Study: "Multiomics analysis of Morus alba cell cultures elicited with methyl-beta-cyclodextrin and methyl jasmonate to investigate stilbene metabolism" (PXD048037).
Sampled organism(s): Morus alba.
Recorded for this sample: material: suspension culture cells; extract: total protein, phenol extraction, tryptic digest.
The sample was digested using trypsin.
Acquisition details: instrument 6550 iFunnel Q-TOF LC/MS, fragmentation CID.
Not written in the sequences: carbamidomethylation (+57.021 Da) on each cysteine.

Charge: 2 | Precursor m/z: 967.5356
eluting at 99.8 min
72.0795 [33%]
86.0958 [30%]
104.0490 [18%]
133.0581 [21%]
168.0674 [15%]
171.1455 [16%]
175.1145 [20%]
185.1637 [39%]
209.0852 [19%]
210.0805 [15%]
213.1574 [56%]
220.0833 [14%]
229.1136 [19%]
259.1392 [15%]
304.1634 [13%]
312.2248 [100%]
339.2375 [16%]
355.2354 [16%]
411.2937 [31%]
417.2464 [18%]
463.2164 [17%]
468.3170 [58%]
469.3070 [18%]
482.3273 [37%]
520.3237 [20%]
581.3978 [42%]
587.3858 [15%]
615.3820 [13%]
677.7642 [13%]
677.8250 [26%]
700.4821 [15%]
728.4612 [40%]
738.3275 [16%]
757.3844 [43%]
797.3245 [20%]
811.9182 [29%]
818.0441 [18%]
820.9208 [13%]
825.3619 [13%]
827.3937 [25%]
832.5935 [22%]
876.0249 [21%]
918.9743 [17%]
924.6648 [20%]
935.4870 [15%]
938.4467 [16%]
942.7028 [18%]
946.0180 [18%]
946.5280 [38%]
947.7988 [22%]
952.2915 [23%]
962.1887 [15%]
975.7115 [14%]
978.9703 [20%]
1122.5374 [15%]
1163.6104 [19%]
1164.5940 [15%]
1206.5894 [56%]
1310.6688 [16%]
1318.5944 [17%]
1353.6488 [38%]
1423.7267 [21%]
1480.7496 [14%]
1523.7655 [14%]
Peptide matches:
- IVVVGIFPK(carb)LSGEEFEK [90%]
Mods: carbamylation on K9; Chemical formula: C91H144N20O26; Mass error: +0.3 ppm; Backbone bonds with an ion: 9 of 16; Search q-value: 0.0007; Protein: Protein disulfide-isomerase (L484_013361, W9R743); Residues the ladder does not order: I1-V2, P8-K9, G12-K17
Assignments:
| m/z | ion |
|---|---|
| 72.08 | immonium V |
| 86.10 | immonium L/I |
| 185.16 | a2 |
| 213.16 | b2 |
| 312.22 | b3 |
| 411.29 | b4 |
| 417.25 | VGIF internal |
| 468.32 | b5 |
| 581.40 | b6 |
| 728.46 | b7 |
| 738.33 | y6 |
| 811.92 | y14^2 |
| 825.36 | y7 |
| 938.45 | y8 |
| 1206.59 | y10 |
| 1353.65 | y11 |
| 1523.77 | y13 |